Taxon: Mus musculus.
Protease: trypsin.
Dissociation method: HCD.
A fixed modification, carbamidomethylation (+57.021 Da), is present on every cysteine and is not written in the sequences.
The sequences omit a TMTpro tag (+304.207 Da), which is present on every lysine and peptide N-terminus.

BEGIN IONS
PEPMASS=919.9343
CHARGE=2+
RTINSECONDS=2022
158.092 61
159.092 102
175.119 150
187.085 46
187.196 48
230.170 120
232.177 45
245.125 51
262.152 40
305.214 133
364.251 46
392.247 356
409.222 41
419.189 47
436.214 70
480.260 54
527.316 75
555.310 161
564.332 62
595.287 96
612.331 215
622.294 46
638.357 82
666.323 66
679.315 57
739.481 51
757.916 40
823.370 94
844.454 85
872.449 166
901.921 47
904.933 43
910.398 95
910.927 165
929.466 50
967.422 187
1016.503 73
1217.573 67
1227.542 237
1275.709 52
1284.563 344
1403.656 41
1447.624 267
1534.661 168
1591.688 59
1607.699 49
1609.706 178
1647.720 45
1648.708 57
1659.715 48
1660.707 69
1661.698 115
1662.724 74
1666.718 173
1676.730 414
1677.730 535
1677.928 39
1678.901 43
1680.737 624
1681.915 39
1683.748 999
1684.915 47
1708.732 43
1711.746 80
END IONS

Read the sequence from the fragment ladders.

The precursor m/z of 919.9343 at charge 2+ translates to a neutral mass of 1837.854 Da.

y series (read from the C-terminus; start 19.018, water plus a proton):
y1 175.119: +156.101 = R
y2 262.152: +87.033 = S
y4 436.214: +174.062 = possibly S + S
y5 622.294: +186.080 = W
y6 679.315: +57.021 = G
y8 823.370: +144.055 = a gap (could be G + S, in either order)
y9 910.398: +87.028 = S
y10 967.422: +57.024 = G
y12 1227.542: +260.120 = a gap (could be L/I + M(+15.99), or P + Y, in either order)
y13 1284.563: +57.021 = G
y14 1447.624: +163.061 = Y
From the final y ion to the whole peptide (MH+): 391.24 = S with the terminal +304.21

Stepping through the b ions from the N-terminus, beginning from a proton (1.007):
b1 392.247: +391.240 = S with the terminal +304.21
b2 555.310: +163.063 = Y
b3 612.331: +57.021 = G
b5 872.449: +260.118 = a gap (could be L/I + M(+15.99), or P + Y, in either order)
b6 929.466: +57.017 = G
b7 1016.503: +87.037 = S
b? 1217.573: +201.070 = a gap (could be N + S, in either order)
b? 1403.656: +186.083 = W

These steps get as far as SYG[260.118 Da]GS[144.055 Da]GW[174.062 Da]SR, leaving the gaps open.

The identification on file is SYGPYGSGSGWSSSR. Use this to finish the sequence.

- PY: calculated 260.116, observed 260.118
- GS: calculated 144.053, observed 144.055
- SS: calculated 174.064, observed 174.062
Total: 1837.856 Da calculated, 1837.854 Da from the precursor.

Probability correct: 0.99
Annotation: 175.119 (y1 +R); 262.152 (y2 +S); 436.214 (y4 +SS); 622.294 (y5 +W); 679.315 (y6 +G); 823.370 (y8 +GS); 910.398 (y9 +S); 967.422 (y10 +G); 1227.542 (y12 +PY); 1284.563 (y13 +G); 1447.624 (y14 +Y); 392.247 (b1 +S); 555.310 (b2 +Y); 612.331 (b3 +G); 872.449 (b5 +PY); 929.466 (b6 +G); 1016.503 (b7 +S); 1217.573 (b10 +GSG); 1403.656 (b11 +W); 158.092 (y1-17); 245.125 (y2-17); 419.189 (y4-17); 364.251 (a1); 527.316 (a2); 844.454 (a5); 910.927 (parent-18^2); 159.092 (imm W); 305.214 (tag ion)